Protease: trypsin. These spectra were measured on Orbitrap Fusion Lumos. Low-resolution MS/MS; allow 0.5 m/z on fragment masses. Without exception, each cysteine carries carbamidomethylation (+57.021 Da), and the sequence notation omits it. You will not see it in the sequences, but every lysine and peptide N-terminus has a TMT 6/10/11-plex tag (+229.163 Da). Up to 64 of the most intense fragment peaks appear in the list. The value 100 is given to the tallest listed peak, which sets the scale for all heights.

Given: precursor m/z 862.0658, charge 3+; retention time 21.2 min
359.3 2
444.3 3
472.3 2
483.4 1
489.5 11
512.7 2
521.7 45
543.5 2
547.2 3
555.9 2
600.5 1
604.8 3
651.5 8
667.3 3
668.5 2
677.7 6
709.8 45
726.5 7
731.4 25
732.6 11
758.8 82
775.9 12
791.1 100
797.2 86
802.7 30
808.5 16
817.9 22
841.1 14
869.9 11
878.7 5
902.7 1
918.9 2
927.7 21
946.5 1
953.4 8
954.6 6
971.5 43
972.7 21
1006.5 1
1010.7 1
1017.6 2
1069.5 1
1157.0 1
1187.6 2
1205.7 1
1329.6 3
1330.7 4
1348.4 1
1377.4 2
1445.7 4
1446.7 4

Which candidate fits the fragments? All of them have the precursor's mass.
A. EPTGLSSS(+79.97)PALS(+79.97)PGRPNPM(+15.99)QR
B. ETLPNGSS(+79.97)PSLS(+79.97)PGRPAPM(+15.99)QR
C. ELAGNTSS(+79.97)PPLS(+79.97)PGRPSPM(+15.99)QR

ELAGNTSS(+79.97)PPLS(+79.97)PGRPSPM(+15.99)QR, candidate C. How many b and y ions does each candidate match? 6 for A, 5 for B and 15 for C.

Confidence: 90%
Not ruled out: ELAGNTS(+79.97)SPPLS(+79.97)PGRPSPM(+15.99)QR - 5%
Peak identities (top candidate): y9++ 521.7, y4 547.2, y10++ 604.8, y12++ 709.8, y6 731.4, y13++ 758.8, b15-H3PO4++ 878.7, b8-H3PO4 971.5, b8-H3PO4 isotope 972.7, b12-H3PO4 1445.7, b12-H3PO4 isotope 1446.7